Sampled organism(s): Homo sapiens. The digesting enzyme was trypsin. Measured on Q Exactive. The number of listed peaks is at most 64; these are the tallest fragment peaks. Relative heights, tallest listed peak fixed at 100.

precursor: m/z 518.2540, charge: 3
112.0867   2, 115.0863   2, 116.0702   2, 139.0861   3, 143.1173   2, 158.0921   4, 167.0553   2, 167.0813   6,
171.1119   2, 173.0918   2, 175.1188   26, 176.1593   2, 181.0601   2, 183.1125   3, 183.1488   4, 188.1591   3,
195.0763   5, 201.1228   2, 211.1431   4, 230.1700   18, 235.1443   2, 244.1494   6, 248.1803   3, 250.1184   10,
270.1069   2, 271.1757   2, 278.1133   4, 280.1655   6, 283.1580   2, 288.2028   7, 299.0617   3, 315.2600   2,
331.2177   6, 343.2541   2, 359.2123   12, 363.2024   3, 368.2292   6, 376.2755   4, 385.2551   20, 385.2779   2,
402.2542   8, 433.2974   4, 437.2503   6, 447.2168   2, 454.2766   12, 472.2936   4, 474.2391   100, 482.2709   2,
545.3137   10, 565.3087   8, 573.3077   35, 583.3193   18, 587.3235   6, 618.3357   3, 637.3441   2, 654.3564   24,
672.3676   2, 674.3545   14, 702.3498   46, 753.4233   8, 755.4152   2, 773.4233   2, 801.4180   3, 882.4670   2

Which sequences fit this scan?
{"[TMT6plex]-EDVEVAES[Phospho]PLR": "confident"}

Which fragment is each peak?
- 474.2391: b2
- 702.3498: b4
- 573.3077: b3
- 175.1188: y1
- 654.3564: y6-H3PO4
- 385.2551: y3
- 583.3193: y5-H3PO4
- 230.1700: whole tag
- 674.3545: a4
- 359.2123: b1
- 454.2766: y4-H3PO4
- 545.3137: a3
- 753.4233: y7-H3PO4
- 288.2028: y2
- 368.2292: y3-NH3
- 331.2177: a1
- 158.0921: y1-NH3
- 211.1431: internal PL
- 183.1488: internal PL-CO
- 801.4180: b5
- 112.0867: immonium R-NH3
- 143.1173: internal VA-CO
- 882.4670: y8-H3PO4
- 271.1757: y2-NH3
- 171.1119: internal VA
- 773.4233: a5